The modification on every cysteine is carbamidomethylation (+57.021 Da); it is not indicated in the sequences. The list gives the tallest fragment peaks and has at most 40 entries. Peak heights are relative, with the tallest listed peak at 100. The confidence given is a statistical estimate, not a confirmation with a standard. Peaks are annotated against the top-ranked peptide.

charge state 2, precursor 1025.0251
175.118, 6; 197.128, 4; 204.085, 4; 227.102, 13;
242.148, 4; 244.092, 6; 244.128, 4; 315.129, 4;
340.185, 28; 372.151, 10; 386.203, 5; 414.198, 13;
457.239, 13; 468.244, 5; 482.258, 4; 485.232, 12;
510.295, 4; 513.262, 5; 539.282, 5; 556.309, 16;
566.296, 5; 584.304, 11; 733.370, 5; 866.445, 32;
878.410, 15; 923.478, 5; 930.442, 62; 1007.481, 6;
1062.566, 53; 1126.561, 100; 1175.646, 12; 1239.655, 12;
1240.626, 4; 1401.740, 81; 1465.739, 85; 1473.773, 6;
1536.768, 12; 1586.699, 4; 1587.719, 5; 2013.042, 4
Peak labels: y1 (175.118), y10 (930.442), y12 (1126.561), y13 (1239.655), y15 (1465.739), y15 2+ (733.370), y16 (1536.768), b6 (513.262), b7 (584.304), b10 (923.478), y10-CH4SO (866.445), y12-CH4SO (1062.566), y13-CH4SO (1175.646), y15-CH4SO (1401.740), b7-H2O (566.296), a7 (556.309), int PV (197.128), int PE (227.102), int N[Deamidated]GA (244.092), int N[Deamidated]GAA (315.129), int PEL (340.185)
Candidates:
- GIVN[Deamidated]GAAPELPVPTGGPM[Oxidation]AGAR: 80%

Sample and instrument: Taxonomy: Mus musculus. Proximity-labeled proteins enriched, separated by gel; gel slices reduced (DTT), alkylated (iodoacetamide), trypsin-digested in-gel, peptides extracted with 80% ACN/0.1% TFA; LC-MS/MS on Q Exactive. Recorded for this sample: treatment: proximity labeling with Lamp1 bait. Proteolysis: trypsin. The spectra come from Q Exactive, and fragmentation was by HCD.